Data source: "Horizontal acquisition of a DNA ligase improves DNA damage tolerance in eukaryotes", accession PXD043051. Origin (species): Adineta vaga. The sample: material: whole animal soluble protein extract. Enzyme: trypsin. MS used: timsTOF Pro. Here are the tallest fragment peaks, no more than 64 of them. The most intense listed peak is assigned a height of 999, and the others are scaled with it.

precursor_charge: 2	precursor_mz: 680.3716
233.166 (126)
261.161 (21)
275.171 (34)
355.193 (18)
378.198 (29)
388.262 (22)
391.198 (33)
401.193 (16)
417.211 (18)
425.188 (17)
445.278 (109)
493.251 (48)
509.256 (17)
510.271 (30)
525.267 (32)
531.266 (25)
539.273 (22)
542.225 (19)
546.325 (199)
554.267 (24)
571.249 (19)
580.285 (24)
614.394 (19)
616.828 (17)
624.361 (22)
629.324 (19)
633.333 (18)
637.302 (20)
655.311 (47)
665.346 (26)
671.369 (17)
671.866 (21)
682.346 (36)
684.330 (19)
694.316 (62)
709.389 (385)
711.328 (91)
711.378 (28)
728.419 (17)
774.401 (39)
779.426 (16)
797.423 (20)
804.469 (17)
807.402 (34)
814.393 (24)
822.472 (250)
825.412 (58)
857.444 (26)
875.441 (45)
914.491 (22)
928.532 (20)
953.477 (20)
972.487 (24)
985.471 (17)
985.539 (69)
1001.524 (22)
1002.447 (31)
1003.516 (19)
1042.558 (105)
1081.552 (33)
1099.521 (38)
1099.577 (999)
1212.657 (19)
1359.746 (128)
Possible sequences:
* FIGGYLYTGIQK	0.65
* FLGGYLYTGIQK	0.35
Leucine and isoleucine cannot be told apart here.
Ion assignments (first sequence): 233.166 a2; 261.161 b2; 275.171 y2; 355.193 y6 2+; 388.262 y3; 391.198 internal-IGGY; 445.278 y4; 546.325 y5; 633.333 b6-H2O; 671.369 prec-H2O 2+; 671.866 prec-NH3 2+; 709.389 y6; 804.469 y7-H2O; 822.472 y7; 972.487 b9; 985.539 y8; 1042.558 y9; 1081.552 y10-H2O; 1099.577 y10; 1212.657 y11